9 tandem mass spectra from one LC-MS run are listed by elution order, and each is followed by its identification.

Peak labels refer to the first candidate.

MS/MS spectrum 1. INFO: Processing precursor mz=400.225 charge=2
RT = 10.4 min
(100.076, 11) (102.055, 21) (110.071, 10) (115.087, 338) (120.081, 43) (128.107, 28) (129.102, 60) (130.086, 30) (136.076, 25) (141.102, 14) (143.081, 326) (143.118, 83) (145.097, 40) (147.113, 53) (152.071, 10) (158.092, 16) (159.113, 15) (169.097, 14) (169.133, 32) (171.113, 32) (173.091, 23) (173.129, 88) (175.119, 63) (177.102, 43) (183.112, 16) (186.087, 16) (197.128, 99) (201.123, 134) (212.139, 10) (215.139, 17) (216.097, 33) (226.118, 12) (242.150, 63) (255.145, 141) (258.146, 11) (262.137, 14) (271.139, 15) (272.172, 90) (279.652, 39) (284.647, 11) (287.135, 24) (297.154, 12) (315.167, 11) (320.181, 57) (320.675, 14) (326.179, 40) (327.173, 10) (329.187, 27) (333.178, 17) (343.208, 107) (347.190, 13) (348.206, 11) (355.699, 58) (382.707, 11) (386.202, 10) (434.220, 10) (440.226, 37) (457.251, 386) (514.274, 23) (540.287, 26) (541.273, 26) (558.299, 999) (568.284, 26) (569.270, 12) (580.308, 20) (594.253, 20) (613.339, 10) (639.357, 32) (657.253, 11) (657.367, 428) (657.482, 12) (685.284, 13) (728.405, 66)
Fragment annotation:
mz,ion
115.087,a2
141.102,internal AP-CO
143.081,b2
143.118,internal AV-CO
158.092,y1-NH3
169.097,internal AP
171.113,internal AV
173.129,internal VT-CO
175.119,y1
183.112,internal VT-H2O
186.087,internal NA
201.123,internal VT
216.097,internal TN
242.150,b3
255.145,y2-NH3
271.139,y5-NH3²⁺
272.172,y2
279.652,y5²⁺
287.135,internal TNA
297.154,internal VTN-H2O
315.167,internal VTN
320.181,y6-H2O²⁺
320.675,y6-NH3²⁺
326.179,y3-NH3
329.187,y6²⁺
343.208,y3
355.699,y7-H2O²⁺
386.202,internal AVTN
440.226,y4-NH3
457.251,y4
540.287,y5-H2O
541.273,y5-NH3
558.299,y5
639.357,y6-H2O
657.367,y6
728.405,y7
First choice: AAVTNAPR (confidence 99%)
Elemental formula: C33H58N12O11
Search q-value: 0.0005
Order not shown by the fragments: none

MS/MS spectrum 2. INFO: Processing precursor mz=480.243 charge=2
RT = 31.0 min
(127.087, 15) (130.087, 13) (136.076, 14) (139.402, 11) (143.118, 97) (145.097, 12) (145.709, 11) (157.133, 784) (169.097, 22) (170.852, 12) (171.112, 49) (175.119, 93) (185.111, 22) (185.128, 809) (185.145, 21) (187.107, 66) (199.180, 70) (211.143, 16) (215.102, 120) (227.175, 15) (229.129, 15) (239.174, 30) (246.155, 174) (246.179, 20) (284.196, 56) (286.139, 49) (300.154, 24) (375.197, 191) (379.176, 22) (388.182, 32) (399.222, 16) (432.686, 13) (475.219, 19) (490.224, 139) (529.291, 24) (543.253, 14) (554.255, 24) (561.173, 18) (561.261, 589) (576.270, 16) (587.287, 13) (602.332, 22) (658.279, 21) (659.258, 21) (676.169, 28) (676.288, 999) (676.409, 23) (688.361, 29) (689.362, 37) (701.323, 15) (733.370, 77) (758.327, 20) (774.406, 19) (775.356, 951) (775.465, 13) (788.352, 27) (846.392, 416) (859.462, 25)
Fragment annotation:
mz,ion
143.118,internal AV-CO
157.133,a2
171.112,internal AV
175.119,y1
185.128,b2
187.107,internal VD-CO
215.102,internal VD
229.129,y2-NH3
246.155,y2
284.196,b3
286.139,internal AVD
375.197,y3
379.176,y7-H2O²⁺
388.182,y7²⁺
399.222,b4
490.224,y4
543.253,y5-H2O
561.261,y5
658.279,y6-H2O
659.258,y6-NH3
676.288,y6
758.327,y7-NH3
775.356,y7
846.392,y8
First choice: LAVDADEAR (confidence 99%)
Elemental formula: C39H66N12O16
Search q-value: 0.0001
Order not shown by the fragments: none

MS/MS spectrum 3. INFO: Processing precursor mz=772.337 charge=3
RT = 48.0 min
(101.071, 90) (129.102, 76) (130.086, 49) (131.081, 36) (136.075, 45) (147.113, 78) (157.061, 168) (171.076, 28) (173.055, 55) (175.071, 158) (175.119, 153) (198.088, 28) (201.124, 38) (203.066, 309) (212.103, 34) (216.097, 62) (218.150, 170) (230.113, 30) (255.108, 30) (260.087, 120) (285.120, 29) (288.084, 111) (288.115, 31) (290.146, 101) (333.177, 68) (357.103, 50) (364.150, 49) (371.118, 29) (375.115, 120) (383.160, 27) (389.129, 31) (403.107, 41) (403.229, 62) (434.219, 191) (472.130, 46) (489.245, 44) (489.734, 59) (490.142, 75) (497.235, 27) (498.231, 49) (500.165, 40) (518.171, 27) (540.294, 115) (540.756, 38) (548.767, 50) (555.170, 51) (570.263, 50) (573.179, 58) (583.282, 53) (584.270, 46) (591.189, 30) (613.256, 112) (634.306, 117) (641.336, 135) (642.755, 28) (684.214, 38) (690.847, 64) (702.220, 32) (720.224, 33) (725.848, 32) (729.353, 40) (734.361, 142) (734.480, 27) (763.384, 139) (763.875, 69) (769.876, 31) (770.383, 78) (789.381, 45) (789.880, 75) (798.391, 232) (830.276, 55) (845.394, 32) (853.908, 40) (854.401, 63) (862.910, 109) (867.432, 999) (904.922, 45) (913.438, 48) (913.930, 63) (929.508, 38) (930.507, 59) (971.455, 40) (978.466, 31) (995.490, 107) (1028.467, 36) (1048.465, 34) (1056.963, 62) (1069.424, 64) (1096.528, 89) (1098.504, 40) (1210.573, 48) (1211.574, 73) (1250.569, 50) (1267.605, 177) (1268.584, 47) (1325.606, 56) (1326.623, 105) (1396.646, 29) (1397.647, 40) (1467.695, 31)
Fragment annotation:
mz,ion
101.071,immonium Q
173.055,internal DG
175.071,a2
175.119,y1
198.088,internal NT-H2O
201.124,internal SL
203.066,b2
212.103,internal TQ-H2O
216.097,internal NT
230.113,internal TQ
260.087,b3
288.084,internal DGD
290.146,y2
357.103,b4-H2O
375.115,b4
389.129,internal GDDT
403.107,internal DGDD
403.229,y3
434.219,y7²⁺
472.130,b5-H2O
489.245,y8-H2O²⁺
489.734,y8-NH3²⁺
490.142,b5
540.294,y4
548.767,y9²⁺
573.179,b6-H2O
591.189,b6
634.306,y11²⁺
641.336,y5
690.847,y12²⁺
702.220,b7-H2O
720.224,b7
725.848,y13-NH3²⁺
734.361,y13²⁺
769.876,y14²⁺
770.383,y6
789.381,y15-H2O²⁺
789.880,y15-NH3²⁺
798.391,y15²⁺
830.276,b9-H2O
853.908,y16-H2O²⁺
854.401,y16-NH3²⁺
862.910,y16²⁺
867.432,y7
904.922,y17-NH3²⁺
913.438,y17²⁺
978.466,y8-NH3
995.490,y8
1028.467,y19²⁺
1048.465,y20-NH3²⁺
1056.963,y20²⁺
1096.528,y9
1210.573,y10
1250.569,y11-NH3
1267.605,y11
First choice: SDGDDTEGASLGNTQPETHLDR (confidence 99%)
Elemental formula: C91H143N29O42
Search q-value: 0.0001
Order not shown by the fragments: S1-D2

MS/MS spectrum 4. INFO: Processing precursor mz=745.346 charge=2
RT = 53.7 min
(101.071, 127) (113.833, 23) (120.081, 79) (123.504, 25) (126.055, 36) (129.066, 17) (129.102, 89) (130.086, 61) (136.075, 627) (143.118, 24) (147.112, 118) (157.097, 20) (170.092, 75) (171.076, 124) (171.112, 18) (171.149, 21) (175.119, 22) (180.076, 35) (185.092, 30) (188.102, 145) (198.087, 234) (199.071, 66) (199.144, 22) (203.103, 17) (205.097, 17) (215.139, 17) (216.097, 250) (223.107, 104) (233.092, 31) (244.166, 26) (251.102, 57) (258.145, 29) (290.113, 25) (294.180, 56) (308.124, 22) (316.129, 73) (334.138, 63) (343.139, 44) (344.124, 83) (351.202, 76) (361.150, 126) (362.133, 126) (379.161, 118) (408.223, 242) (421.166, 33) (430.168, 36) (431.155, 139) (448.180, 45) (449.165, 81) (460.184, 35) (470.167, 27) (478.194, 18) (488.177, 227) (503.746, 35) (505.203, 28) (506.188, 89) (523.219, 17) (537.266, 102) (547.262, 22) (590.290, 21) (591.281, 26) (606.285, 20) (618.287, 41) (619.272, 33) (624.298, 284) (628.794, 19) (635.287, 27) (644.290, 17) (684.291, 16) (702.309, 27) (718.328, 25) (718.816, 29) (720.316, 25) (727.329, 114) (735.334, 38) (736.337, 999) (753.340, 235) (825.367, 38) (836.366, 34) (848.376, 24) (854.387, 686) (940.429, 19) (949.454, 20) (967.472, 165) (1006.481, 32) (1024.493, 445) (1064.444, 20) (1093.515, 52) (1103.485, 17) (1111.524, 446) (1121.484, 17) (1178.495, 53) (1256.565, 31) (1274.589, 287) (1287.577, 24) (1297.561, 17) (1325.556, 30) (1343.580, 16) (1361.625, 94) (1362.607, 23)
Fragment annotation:
mz,ion
101.071,a1
120.081,immonium F
129.102,y1-H2O
130.086,y1-NH3
136.075,immonium Y
143.118,internal GL-CO
147.112,y1
171.112,internal GL
188.102,a2
198.087,b2-H2O
199.071,b2-NH3
205.097,internal GF
215.139,internal LT
216.097,b2
223.107,internal SY-CO
233.092,internal SY-H2O
251.102,internal SY
258.145,internal SGL
290.113,internal YSG-H2O
294.180,y2
308.124,internal YSG
351.202,y3
361.150,b3-H2O
362.133,b3-NH3
379.161,b3
408.223,y4
448.180,b4-H2O
449.165,b4-NH3
503.746,y10-H2O²⁺
505.203,b5-H2O
506.188,b5-NH3
523.219,b5
537.266,y5
547.262,y11-H2O²⁺
606.285,y6-H2O
618.287,b6-H2O
619.272,b6-NH3
624.298,y6
628.794,y12-H2O²⁺
720.316,b7-NH3
735.334,y7-H2O
736.337,precursor-H2O²⁺
753.340,y7
848.376,b8-H2O
854.387,y8
949.454,y9-H2O
967.472,y9
1006.481,y10-H2O
1024.493,y10
1064.444,b10-H2O
1093.515,y11-H2O
1111.524,y11
1178.495,b12-H2O
1274.589,y12
1325.556,b13-H2O
1343.580,b13
1361.625,y13
First choice: QSYSGLTESEGGFK (confidence 99%)
Elemental formula: C64H96N16O25
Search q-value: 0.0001
Order not shown by the fragments: none

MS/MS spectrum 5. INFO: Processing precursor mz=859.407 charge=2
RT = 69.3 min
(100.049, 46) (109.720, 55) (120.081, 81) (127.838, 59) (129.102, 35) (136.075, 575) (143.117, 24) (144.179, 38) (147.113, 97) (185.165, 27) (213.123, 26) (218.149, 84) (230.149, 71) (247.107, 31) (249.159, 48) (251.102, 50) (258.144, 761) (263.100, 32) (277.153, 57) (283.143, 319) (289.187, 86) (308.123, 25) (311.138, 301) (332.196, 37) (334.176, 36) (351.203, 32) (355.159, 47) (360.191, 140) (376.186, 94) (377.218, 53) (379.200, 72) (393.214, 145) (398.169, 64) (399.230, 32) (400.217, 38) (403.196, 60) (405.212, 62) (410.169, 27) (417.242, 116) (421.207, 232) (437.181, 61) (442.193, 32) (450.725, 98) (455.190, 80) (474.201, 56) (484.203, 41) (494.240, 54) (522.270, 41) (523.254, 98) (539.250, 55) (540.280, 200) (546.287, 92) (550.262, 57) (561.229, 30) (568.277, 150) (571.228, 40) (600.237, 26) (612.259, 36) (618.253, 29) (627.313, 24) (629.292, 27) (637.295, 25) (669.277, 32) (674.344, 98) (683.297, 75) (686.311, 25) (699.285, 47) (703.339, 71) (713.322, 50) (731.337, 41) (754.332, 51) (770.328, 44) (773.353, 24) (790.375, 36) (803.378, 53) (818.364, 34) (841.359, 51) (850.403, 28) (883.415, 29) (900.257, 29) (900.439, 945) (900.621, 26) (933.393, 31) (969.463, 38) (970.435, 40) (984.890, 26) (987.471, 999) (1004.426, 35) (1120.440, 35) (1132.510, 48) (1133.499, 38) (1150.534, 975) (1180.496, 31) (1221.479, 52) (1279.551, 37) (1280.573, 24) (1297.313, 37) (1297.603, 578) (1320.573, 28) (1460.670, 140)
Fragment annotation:
mz,ion
120.081,immonium F
129.102,y1-H2O
136.075,immonium Y
147.113,y1
218.149,y2
230.149,a3
249.159,internal IY-CO
251.102,internal YS
258.144,b3
277.153,internal IY
283.143,internal YF-CO
289.187,y3
311.138,internal YF
334.176,internal GIY
355.159,internal PEQ
393.214,a4
398.169,internal FYS
400.217,y4-NH3
403.196,b4-H2O
417.242,y4
421.207,b4
442.193,internal SPEQ
450.725,y8²⁺
474.201,internal YFY
484.203,internal PEQE
494.240,y9²⁺
540.280,a5
546.287,y5
550.262,b5-H2O
561.229,internal YFYS
568.277,b5
612.259,internal PEQEQ
674.344,y6
683.297,internal PEQEQA
703.339,a6
713.322,b6-H2O
731.337,b6
790.375,a7
818.364,b7
850.403,precursor-H2O²⁺
883.415,y8-NH3
900.439,y8
969.463,y9-H2O
987.471,y9
1133.499,y10-NH3
1150.534,y10
1280.573,y11-NH3
1297.603,y11
1460.670,y12
First choice: SGIYFYSPEQEQAAK (confidence 99%)
Elemental formula: C78H112N18O26
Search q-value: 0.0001
Order not shown by the fragments: S1-I3, P8-E9

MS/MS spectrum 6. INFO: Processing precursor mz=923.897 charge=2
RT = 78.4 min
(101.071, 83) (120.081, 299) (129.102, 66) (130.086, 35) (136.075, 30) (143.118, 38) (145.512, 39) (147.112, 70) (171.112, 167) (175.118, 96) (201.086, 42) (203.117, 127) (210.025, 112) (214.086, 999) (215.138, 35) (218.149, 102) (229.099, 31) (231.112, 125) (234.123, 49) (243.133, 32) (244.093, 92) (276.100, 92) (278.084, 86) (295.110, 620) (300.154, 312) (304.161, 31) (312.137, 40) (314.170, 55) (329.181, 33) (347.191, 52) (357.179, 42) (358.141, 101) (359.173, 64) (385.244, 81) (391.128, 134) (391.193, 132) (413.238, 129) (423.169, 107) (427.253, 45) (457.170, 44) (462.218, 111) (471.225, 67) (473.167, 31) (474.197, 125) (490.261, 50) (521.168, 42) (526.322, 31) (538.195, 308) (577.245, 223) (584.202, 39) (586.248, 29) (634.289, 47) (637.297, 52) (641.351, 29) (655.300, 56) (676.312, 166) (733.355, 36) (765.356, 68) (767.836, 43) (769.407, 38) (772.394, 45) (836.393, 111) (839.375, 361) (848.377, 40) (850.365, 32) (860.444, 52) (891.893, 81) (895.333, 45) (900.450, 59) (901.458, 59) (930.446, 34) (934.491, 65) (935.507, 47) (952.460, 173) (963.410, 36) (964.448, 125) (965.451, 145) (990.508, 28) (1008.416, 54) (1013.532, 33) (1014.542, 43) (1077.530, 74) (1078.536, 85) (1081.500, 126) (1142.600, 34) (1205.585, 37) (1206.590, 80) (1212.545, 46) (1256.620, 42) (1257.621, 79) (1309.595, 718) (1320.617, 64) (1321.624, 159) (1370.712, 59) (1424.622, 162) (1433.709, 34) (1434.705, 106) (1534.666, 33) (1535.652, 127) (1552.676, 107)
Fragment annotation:
mz,ion
101.071,immonium Q
120.081,immonium F
129.102,y1-H2O
130.086,y1-NH3
136.075,immonium Y
147.112,y1
201.086,internal EA
215.138,internal EI-CO
218.149,y2
229.099,internal PM
231.112,b2-CH4SO
243.133,internal EI
244.093,internal QD
276.100,internal M(+15.99)Q
295.110,b2
329.181,y3-H2O
347.191,y3
358.141,internal PME
359.173,b3-CH4SO
391.128,internal M(+15.99)QD
423.169,b3
462.218,y4
471.225,internal PMEI
473.167,internal DPME
474.197,b4-CH4SO
521.168,b4-NH3
538.195,b4
577.245,y5
634.289,internal PMEIY
655.300,y11²⁺
676.312,y6
733.355,internal PMEIYV
767.836,y13-H2O²⁺
839.375,y7
850.365,y14²⁺
891.893,precursor-CH4SO²⁺
895.333,b7
952.460,y8
1008.416,b8
1081.500,y9
1212.545,y10
1309.595,y11
1424.622,y12
1534.666,y13-H2O
1535.652,y13-NH3
1552.676,y13
First choice: FM(+15.99)QDPMEIYVDDEAK (confidence 99%)
Elemental formula: C80H119N17O29S2
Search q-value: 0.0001
Order not shown by the fragments: none
Likely co-fragmented peptide: VAEILDQLQAQM(+15.99)VSER, 2+, precursor 923.47. Ions: b2 171.112, y1 175.118, b3 300.154, y2 304.161, y3 391.193, b4 413.238, y4 490.261, b5 526.322, y5 637.297, b6 641.351, y6 765.356, b7 769.407, y7 836.393, y8 964.448, y9 1077.530, y10 1205.585, y11 1320.617, y12 1433.709

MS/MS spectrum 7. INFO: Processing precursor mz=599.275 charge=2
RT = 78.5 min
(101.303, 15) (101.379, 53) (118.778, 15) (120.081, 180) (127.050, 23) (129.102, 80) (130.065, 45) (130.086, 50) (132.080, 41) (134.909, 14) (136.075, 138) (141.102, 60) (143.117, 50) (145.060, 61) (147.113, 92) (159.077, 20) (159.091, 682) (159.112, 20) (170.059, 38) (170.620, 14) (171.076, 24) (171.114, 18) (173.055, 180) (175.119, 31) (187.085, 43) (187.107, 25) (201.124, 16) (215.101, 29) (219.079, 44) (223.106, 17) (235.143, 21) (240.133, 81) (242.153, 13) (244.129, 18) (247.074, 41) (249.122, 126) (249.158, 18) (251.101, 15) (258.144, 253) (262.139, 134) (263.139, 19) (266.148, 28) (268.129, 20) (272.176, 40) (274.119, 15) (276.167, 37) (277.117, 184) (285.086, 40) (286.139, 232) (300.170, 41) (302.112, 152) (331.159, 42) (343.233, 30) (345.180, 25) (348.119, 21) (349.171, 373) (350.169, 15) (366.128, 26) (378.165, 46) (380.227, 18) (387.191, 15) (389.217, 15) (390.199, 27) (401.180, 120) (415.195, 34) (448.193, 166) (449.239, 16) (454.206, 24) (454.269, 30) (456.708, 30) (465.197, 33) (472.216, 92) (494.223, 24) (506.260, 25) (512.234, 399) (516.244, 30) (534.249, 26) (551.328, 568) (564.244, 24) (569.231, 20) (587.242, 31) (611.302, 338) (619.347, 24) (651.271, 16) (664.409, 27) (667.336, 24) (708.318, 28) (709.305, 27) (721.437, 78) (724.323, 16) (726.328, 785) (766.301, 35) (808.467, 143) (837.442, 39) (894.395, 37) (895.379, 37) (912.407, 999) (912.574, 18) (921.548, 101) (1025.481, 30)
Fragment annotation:
mz,ion
129.102,y1-H2O
130.086,y1-NH3
136.075,immonium Y
143.117,internal GL-CO
145.060,a2
147.113,y1
159.091,immonium W
171.114,internal GL
173.055,b2
187.107,internal DV-CO
215.101,internal DV
223.106,internal YS-CO
235.143,internal VY-CO
244.129,y2-H2O
251.101,internal YS
258.144,a3
262.139,y2
263.139,internal VY
268.129,b3-H2O
272.176,internal LW-CO
274.119,internal WD-CO
286.139,b3
300.170,internal LW
302.112,internal WD
331.159,y3-H2O
348.119,internal YSD-H2O
349.171,y3
350.169,internal VYS
366.128,internal YSD
378.165,internal DVY
401.180,internal WDV
415.195,internal LWD
448.193,y7-NH3²⁺
454.206,b4-H2O
456.708,y7²⁺
465.197,internal DVYS
472.216,b4
494.223,y4-H2O
512.234,y4
564.244,internal WDVY
569.231,b5-H2O
587.242,b5
611.302,y5
708.318,y6-H2O
709.305,y6-NH3
726.328,y6
894.395,y7-H2O
895.379,y7-NH3
912.407,y7
1025.481,y8
First choice: DGLWDVYSDK (confidence 99%)
Elemental formula: C54H76N12O19
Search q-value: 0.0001
Order not shown by the fragments: D1-G2

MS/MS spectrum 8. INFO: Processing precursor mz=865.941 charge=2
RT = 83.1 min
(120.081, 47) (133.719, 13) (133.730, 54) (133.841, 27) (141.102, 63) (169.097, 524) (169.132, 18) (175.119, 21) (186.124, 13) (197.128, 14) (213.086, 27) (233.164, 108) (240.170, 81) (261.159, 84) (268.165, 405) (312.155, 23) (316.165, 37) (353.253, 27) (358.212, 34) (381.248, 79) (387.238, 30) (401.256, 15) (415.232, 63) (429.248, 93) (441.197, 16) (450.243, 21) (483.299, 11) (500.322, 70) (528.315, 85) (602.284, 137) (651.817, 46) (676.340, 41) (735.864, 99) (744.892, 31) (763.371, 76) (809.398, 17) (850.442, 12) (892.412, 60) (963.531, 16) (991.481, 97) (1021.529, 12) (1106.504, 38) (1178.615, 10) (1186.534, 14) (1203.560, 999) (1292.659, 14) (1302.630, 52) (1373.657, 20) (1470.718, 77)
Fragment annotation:
mz,ion
120.081,immonium F
141.102,internal PA-CO
169.097,internal PA
169.132,internal VP-CO
175.119,y1
197.128,internal VP
213.086,internal PD
233.164,a2
261.159,b2
268.165,internal PAV
312.155,internal VPD
316.165,internal FPA
358.212,b3
401.256,a4
415.232,internal FPAV
429.248,b4
441.197,internal PDVE
450.243,y3
500.322,a5
528.315,b5
602.284,y10²⁺
651.817,y11²⁺
676.340,y5
735.864,y13²⁺
763.371,y6
809.398,y14²⁺
892.412,y7
991.481,y8
1106.504,y9
1186.534,y10-NH3
1203.560,y10
1302.630,y11
1373.657,y12
1470.718,y13
First choice: IFPAVPDVESPEFQR (confidence 99%)
Elemental formula: C80H119N19O24
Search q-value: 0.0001
Order not shown by the fragments: P11-E12, F13-Q14

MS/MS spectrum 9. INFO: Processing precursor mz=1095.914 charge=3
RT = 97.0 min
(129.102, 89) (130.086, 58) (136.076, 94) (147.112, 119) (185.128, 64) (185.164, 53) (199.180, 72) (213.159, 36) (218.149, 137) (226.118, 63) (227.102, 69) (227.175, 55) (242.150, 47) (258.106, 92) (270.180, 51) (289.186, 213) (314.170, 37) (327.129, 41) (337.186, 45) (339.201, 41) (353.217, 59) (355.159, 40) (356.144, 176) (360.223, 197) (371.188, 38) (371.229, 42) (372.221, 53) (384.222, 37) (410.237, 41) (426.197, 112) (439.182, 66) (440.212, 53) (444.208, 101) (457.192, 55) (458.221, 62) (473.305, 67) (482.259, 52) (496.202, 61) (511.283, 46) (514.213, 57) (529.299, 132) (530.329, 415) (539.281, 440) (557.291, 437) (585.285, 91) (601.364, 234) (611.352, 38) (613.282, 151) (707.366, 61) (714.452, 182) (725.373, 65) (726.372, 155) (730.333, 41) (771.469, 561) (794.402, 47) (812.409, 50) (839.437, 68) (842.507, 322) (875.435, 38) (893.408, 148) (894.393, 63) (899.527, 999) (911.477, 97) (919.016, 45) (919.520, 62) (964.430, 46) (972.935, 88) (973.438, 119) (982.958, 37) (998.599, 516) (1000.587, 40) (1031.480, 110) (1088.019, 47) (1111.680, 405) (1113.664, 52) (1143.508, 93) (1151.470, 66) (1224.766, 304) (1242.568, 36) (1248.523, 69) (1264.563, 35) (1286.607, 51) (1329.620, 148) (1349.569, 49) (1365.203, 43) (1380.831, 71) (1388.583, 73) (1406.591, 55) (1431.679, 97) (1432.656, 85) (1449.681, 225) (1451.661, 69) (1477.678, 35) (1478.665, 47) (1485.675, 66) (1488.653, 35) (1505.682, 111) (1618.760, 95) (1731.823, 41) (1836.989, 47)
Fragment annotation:
mz,ion
129.102,y1-H2O
130.086,y1-NH3
136.076,immonium Y
147.112,y1
185.128,b2
185.164,internal VI-CO
199.180,internal II-CO
213.159,internal VI
218.149,y2
227.102,internal PE
227.175,internal II
242.150,internal AGL
258.106,internal AEG
270.180,internal GVI
289.186,y3
314.170,b3
356.144,internal PEE
360.223,y4
371.188,b4
371.229,internal TGVI
440.212,b5-H2O
457.192,internal PEET
458.221,b5
473.305,y5
514.213,internal PEETG
529.299,a6
530.329,y6
539.281,b6-H2O
557.291,b6
601.364,y7
613.282,internal PEETGV
707.366,b8-H2O
714.452,y8
725.373,b8
771.469,y9
794.402,b9-H2O
812.409,b9
842.507,y10
899.527,y11
911.477,b10
919.016,y20²⁺
919.520,y20²⁺ iso1
998.599,y12
1111.680,y13
1224.766,y14
1286.607,b14
1365.203,y29²⁺
1431.679,b15-H2O
1432.656,b15-NH3
1449.681,b15
First choice: IAEGSVPASVSSSNYPEETGVIIVGAGLAGLAAAK (confidence 99%)
Elemental formula: C144H237N37O50
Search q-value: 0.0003
Order not shown by the fragments: I1-A2, P7-A8, S11-N14, P16-V21

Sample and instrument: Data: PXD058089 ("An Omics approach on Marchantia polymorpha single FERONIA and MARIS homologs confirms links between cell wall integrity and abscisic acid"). Organism(s): Marchantia polymorpha. Recorded for this sample: run type: fraction series; material: thallus with rhizoids; pooled conditions: Tak-1, Tak-2, Mpfer-1, Mpmri-1; extract: strong cation exchange fractionation; fraction: SCX fraction 5. Protein cleavage by trypsin. MS/MS on Q Exactive Plus, fragmentation by HCD.